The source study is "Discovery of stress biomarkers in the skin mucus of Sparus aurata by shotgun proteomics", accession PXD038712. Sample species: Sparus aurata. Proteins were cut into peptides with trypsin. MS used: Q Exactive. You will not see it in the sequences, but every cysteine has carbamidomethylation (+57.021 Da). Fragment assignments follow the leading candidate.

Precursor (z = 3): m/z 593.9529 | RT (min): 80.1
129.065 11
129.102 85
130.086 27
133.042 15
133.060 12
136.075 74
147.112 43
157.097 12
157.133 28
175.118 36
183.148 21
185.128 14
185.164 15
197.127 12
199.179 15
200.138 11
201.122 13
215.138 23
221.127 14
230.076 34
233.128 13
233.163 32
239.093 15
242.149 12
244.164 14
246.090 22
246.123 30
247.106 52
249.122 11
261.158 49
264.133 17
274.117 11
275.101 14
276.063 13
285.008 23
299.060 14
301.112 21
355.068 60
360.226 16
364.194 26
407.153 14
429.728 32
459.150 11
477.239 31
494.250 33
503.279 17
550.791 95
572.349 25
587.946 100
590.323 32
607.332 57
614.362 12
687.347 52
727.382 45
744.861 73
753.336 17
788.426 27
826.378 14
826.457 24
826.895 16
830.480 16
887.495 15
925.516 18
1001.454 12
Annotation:
175.12: y1
429.73: y7++
494.25: y8++
550.79: y9++
607.33: y10++
687.35: y11++
744.86: y12++
407.15: b3
274.12: b2-H2O
275.10: b2-NH3
264.13: a2
587.95: precursor-H2O+++
133.04: Imm-C(cam)
136.08: Imm-Y
Plausible peptides:
1. QYDCLLEAVRENNR 99%
Chemical formula: C73H118N24O26S
Monoisotopic mass: 1778.8370 Da
Precursor error: -0.1 ppm
Bonds covered: 7 of 13
From protein: POF1B helix-loop-helix domain-containing protein (pof1b, A0A671VND1)
Precursor neutral mass: 1778.837 Da